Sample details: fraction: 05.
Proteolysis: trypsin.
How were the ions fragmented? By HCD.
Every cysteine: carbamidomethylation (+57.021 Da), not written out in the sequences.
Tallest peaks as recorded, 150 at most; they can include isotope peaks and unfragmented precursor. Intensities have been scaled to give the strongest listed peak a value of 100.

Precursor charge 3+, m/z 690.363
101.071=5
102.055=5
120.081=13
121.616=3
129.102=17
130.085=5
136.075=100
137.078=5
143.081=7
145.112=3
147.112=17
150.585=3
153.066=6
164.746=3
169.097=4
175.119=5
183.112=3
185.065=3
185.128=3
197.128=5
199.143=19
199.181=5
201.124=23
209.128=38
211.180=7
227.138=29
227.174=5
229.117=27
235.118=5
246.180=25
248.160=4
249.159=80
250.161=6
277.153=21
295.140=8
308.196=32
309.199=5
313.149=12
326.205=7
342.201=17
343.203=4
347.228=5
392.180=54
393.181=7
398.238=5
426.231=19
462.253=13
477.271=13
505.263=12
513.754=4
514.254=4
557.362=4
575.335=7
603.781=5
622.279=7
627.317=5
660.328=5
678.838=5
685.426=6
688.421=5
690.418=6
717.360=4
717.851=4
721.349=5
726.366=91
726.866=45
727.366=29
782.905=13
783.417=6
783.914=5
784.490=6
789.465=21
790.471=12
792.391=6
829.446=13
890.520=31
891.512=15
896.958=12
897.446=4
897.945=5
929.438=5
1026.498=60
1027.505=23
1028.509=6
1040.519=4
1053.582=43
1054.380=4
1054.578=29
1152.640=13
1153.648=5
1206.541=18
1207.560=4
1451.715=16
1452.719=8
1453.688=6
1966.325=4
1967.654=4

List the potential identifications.
YIDLLPTNLPHAVTCDVK
ID confidence: secure, 98%
Alternative assignments: -

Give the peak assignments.
y1 147.112, y2 246.180, y5 622.279, y6 721.349, y7 792.391, y8 929.438, y9 1026.498, y9^2 513.754, y11^2 627.317, y13 1451.715, y13^2 726.366, y14^2 782.905, y16^2 896.958, b2 277.153, b3 392.180, b4 505.263, y1-H2O 129.102, y1-NH3 130.085, y13-H2O^2 717.360, y13-NH3^2 717.851, a2 249.159, a4 477.271, internal VT-H2O 183.112, internal LL-CO 199.181, internal VT 201.124, internal LL 227.174, internal ID 229.117, internal PH 235.118, internal PTN-H2O 295.140, internal PTN 313.149, internal IDL 342.201, internal LPTN 426.231, Y immonium 136.075, Y immonium+i 137.078, a2+i 250.161, internal IDL+i 343.203, b3+i 393.181, y9^2+i 514.254, y13^2+i 726.866, y13^2+2i 727.366, y9+i 1027.505, y9+2i 1028.509, y13+i 1452.719

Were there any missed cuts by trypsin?
No, none.

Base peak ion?
m/z 136.075, ion Y immonium, the immonium ion of tyrosine.

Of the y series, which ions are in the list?
y1, y2, y5, y6, y7, y8, y9, y11, y13, y14 and y16.

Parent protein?
Cytochrome P450 2C18 (CYP2C18, P33260), residues 358 to 375.